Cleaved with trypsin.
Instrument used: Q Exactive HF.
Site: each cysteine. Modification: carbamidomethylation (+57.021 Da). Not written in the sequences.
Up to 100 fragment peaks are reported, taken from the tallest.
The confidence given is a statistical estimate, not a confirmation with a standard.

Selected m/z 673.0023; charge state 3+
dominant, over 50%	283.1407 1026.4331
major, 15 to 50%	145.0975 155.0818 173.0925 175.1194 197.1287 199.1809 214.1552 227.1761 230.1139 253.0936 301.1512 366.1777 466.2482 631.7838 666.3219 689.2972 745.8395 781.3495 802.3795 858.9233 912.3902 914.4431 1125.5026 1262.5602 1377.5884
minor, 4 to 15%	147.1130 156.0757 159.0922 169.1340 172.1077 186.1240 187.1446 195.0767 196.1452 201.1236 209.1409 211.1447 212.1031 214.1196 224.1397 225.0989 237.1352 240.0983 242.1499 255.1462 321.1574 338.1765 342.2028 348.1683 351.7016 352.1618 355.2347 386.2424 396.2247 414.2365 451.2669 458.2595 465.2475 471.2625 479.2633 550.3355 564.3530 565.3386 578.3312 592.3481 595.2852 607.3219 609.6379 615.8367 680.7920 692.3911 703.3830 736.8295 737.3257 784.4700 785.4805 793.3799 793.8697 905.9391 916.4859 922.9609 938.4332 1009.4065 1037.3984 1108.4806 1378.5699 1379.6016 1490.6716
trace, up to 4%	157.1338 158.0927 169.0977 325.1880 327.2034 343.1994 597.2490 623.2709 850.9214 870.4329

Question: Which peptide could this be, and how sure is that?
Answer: {"ATQIILDHVNMDAEQYR": 0.99}

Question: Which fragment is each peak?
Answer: y8 at 1026.4331 | b3-H2O at 283.1407 | y9 at 1125.5026 | y5 at 666.3219 | b2-H2O at 155.0818 | y13²⁺ at 802.3795 | y10²⁺ at 631.7838 | y6 at 781.3495 | b3 at 301.1512 | a2 at 145.0975 | y14²⁺ at 858.9233 | y15-NH3²⁺ at 914.4431 | internal QI-CO at 214.1552 | internal DH at 253.0936 | y12²⁺ at 745.8395 | y7 at 912.3902 | b2 at 173.0925 | internal LDH at 366.1777 | internal TQ at 230.1139 | y11²⁺ at 689.2972 | y11 at 1377.5884 | internal II-CO at 199.1809 | y1 at 175.1194 | internal II at 227.1761 | y10 at 1262.5602 | b4 at 414.2365 | internal TQ-H2O at 212.1031 | internal QI at 242.1499 | y4 at 595.2852 | internal DH-CO at 225.0989 | y13-NH3²⁺ at 793.8697 | internal ILDH at 479.2633 | y12 at 1490.6716 | y12-NH3²⁺ at 737.3257 | internal DHV at 352.1618 | internal HV at 237.1352 | internal HV-CO at 209.1409 | y8-NH3 at 1009.4065 | internal VN at 214.1196 | internal LDHV at 465.2475 | a4 at 386.2424 | internal VN-CO at 186.1240 | y12-H2O²⁺ at 736.8295 | internal ILD at 342.2028 | internal QII at 355.2347 | y9-NH3 at 1108.4806 | y2-NH3 at 321.1574 | b4-H2O at 396.2247 | y13-H2O²⁺ at 793.3799 | y15²⁺ at 922.9609 | y1-NH3 at 158.0927 | internal TQI at 343.1994 | internal TQI-H2O at 325.1880 | y10-NH3²⁺ at 623.2709

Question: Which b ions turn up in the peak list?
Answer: b2, b3 and b4.

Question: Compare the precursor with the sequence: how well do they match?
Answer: The theoretical value, m/z 672.9984, yields a relative error of +5.7 ppm.

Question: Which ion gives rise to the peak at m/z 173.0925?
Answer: The ion b2 accounts for m/z 173.0925: the first 2 residues (AT), charge 1+.

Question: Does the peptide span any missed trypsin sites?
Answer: None were missed.